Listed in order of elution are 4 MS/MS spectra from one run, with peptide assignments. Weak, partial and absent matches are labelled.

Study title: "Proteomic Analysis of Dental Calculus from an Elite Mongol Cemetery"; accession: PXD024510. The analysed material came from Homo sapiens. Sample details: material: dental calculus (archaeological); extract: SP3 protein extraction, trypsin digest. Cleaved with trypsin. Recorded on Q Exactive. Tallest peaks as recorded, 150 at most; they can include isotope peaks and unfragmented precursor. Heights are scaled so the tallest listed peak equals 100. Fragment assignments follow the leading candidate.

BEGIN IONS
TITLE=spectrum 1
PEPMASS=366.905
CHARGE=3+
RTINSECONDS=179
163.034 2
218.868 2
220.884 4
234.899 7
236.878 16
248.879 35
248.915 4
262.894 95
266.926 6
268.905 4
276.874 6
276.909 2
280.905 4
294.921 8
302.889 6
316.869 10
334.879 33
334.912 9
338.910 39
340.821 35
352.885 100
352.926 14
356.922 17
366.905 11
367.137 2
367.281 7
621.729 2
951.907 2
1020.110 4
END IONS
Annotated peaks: no ion series assigned
Candidate: no confident match

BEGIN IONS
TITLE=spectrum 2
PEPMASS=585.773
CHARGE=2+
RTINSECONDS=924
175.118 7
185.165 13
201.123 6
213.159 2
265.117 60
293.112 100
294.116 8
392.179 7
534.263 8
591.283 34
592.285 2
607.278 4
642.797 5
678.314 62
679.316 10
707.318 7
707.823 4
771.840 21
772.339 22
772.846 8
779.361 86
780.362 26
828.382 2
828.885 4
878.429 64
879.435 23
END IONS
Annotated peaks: {"175.12": "y1", "534.26": "y6", "591.28": "y7", "678.31": "y8", "779.36": "y9", "878.43": "y10", "293.11": "b2", "392.18": "b3", "265.12": "a2", "201.12": "int(VT)", "294.12": "b2 13C", "592.29": "y7 13C", "679.32": "y8 13C", "780.36": "y9 13C", "879.44": "y10 13C"}
Candidate: YEVTSGGGGTSR (confidence 95%)
Modified residues: none | Chemical formula: C47H75N15O20 | Residues whose order the peaks leave open: Y1-E2, G7-S11

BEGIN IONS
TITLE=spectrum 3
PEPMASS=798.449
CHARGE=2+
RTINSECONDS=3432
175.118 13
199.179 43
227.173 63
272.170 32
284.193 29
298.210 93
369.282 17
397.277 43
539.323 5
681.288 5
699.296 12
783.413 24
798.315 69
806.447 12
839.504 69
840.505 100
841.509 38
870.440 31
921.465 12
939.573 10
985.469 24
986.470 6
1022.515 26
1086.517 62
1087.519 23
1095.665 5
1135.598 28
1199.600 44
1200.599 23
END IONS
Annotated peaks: no ion series assigned
Candidate: not identified

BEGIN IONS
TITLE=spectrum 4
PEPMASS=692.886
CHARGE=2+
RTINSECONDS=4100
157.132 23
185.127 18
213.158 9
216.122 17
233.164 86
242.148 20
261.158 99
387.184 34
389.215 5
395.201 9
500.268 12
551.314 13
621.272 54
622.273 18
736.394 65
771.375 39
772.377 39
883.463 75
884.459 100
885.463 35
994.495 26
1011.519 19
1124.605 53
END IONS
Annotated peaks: no ion series assigned
Candidate: unassigned